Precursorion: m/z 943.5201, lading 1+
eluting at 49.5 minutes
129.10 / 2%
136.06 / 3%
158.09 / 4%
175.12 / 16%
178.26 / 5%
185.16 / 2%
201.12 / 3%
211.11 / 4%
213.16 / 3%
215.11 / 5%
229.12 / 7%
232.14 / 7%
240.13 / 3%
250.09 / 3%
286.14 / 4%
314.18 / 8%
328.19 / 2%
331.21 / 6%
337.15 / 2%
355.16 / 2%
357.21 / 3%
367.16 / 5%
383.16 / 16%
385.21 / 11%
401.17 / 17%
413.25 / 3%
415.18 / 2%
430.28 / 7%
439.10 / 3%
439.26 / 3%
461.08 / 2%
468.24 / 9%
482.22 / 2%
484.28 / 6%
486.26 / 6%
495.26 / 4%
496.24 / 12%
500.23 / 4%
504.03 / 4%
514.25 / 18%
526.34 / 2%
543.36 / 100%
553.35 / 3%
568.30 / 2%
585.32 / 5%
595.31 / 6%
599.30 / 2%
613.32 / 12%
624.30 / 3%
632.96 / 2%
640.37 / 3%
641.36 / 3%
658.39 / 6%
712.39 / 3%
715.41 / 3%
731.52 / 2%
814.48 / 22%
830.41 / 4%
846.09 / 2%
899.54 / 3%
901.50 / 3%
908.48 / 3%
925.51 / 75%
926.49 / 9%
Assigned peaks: y1 = 175.12 | y2 = 232.14 | y3 = 331.21 | y4 = 430.28 | y5 = 543.36 | y6 = 658.39 | y7 = 715.41 | y8 = 814.48 | b2 = 229.12 | b3 = 286.14 | b4 = 401.17 | b5 = 514.25 | b6 = 613.32 | b7 = 712.39 | y4-NH3 = 413.25 | y5-NH3 = 526.34 | y6-H2O = 640.37 | y6-NH3 = 641.36 | b4-H2O = 383.16 | b5-H2O = 496.24 | b6-H2O = 595.31 | a2 = 201.12 | a5 = 486.26 | a6 = 585.32 | precursor-H2O = 925.51 | precursor-NH3 = 926.49 | int(IV-CO) = 185.16 | int(IV) = 213.16 | int(DIV) = 328.19 | int(VGDI) = 385.21
First choice: EVGDIVVGR (99%)
Modified residues: none
Formula: C40H70N12O14
Mass error: -0.7 ppm
Share of listed intensity explained: 77%
Backbone bonds with an ion: 8 of 8
From protein: Exosome complex component RRP4 (EXOSC2, Q13868)
Position in protein: 79-87
Organism: Homo sapiens

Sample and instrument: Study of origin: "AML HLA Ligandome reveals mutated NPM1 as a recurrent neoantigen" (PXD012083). Species sampled: Homo sapiens. Cell lysis, HLA class I capture with W6/32 or HLA-DR capture with L243 on Protein A Sepharose, acetic acid elution, MWCO filtration, C18 StageTip desalting; nanoLC-MS/MS on in-house C18 columns, Orbitrap Elite (patients) or Fusion Lumos (cell lines). Sample conditions: clinical group: acute myeloid leukemia; extract: HLA-bound peptides (immunoprecipitation). The analysis was done without digesting the sample with a protease. Fragmentation was carried out by HCD.